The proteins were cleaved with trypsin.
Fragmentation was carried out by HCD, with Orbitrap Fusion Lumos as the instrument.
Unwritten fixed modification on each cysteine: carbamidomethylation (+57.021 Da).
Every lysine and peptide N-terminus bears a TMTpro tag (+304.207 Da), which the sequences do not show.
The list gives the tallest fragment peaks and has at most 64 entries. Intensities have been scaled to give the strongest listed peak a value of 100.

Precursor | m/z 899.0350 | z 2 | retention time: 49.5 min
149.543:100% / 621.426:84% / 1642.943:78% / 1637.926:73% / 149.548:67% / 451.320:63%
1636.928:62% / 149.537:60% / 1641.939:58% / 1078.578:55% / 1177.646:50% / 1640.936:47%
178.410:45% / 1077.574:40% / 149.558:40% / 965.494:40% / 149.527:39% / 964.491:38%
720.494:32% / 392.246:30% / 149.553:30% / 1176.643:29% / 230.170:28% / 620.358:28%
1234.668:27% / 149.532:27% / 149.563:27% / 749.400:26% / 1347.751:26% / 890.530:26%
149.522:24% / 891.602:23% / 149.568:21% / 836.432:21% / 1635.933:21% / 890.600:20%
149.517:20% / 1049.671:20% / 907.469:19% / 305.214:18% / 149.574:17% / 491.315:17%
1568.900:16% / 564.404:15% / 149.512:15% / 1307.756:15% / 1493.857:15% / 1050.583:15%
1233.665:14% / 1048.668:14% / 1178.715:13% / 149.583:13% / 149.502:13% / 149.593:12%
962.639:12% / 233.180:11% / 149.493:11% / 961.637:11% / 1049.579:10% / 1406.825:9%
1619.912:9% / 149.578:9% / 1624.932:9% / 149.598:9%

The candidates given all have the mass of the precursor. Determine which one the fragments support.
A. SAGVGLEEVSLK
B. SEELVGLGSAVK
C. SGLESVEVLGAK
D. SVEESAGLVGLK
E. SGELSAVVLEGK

(D)
b and y ions that find a matching peak: 5 for A, 4 for B, 2 for C, 17 for D and 2 for E.

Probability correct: 99%
Peaks accounted for: 451.32 y_1 | 564.40 y_2 | 621.43 y_3 | 720.49 y_4 | 890.60 y_6 | 961.64 y_7 | 1048.67 y_8 | 392.25 b_1 | 491.32 b_2 | 620.36 b_3 | 749.40 b_4 | 836.43 b_5 | 907.47 b_6 | 964.49 b_7 | 1077.57 b_8 | 1176.64 b_9 | 1233.67 b_10 | 1049.58 a_8 | 305.21 cleaved tag | 891.60 y_6 iso1 | 962.64 y_7 iso1 | 965.49 b_7 iso1